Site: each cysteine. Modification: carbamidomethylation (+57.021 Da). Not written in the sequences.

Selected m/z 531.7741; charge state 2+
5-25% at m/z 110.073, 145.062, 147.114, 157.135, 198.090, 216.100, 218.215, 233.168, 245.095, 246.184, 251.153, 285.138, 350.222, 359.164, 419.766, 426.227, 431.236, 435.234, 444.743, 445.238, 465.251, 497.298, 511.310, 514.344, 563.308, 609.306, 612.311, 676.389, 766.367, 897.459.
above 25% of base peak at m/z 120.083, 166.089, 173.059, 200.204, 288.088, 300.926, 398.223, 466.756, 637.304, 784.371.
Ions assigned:
y1	166.089
y4	563.308
y5	676.389
b2	173.059
b3	288.088
b6	637.304
b7	784.371
b8	897.459
y8-18(2+)	465.251
b7-18	766.367
a2	145.062
a6	609.306
int LH	251.153
int HF	285.138
int VLH	350.222
int LHF	398.223
int LHFL	511.310
H immonium	110.073
F immonium	120.083
Possible peptides:
- DGDVLHFLF (confidence 0.99)
Modified residues: none
Formula: C51H71N11O14
Calculated mass: 1061.5182 Da
Error: +14.5 ppm
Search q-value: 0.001
Protein: Ribosome-binding ATPase YchF (engD, A0A1D2KFK5)
Position in protein: 356-364
Organism: Brochothrix thermosphacta
Measured neutral mass: 1061.534 Da
Specificity: one end was not made by the enzyme
Order taken from the database: D1-G2

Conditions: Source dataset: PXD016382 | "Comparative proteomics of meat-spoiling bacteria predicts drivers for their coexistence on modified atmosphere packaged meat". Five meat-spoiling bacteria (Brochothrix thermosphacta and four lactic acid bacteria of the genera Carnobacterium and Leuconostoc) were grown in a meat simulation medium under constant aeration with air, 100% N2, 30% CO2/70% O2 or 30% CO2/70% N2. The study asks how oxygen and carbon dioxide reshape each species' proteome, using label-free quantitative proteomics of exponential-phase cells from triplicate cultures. Digestion of the proteins employed trypsin. Which instrument and fragmentation? Q Exactive HF-X and HCD.